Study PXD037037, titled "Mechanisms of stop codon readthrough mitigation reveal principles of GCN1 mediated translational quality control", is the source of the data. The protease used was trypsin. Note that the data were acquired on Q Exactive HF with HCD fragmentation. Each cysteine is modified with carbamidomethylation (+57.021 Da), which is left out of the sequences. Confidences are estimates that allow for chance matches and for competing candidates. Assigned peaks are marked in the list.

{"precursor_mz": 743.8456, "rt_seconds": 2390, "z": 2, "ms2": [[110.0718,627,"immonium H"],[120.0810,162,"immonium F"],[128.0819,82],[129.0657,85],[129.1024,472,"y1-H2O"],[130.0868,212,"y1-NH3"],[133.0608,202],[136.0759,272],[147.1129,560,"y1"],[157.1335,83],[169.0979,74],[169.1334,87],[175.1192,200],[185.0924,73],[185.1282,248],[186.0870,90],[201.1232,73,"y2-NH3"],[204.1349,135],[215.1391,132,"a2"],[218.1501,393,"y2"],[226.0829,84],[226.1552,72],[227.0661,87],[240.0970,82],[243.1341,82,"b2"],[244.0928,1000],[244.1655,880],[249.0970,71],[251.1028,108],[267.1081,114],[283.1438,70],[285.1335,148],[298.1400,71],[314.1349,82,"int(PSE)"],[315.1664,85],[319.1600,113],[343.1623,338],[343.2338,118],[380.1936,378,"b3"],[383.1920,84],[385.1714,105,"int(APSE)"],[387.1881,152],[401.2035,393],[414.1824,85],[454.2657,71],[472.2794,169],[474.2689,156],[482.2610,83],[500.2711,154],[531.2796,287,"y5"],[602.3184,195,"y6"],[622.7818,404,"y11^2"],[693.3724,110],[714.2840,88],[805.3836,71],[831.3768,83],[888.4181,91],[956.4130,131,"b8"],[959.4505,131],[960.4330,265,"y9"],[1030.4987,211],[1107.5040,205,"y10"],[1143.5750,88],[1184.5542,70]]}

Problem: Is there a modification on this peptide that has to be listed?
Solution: No, nothing to report.

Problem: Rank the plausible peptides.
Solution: IEHFENDAPSEAK - 0.99

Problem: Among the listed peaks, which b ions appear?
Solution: b2, b3 and b8.

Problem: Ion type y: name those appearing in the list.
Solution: y1, y2, y5, y6, y9, y10 and y11.

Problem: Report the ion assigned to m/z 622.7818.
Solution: m/z 622.7818 is assigned as y11^2, that is, the last 11 residues (HFENDAPSEAK), charge 2+.

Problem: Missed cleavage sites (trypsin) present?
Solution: No.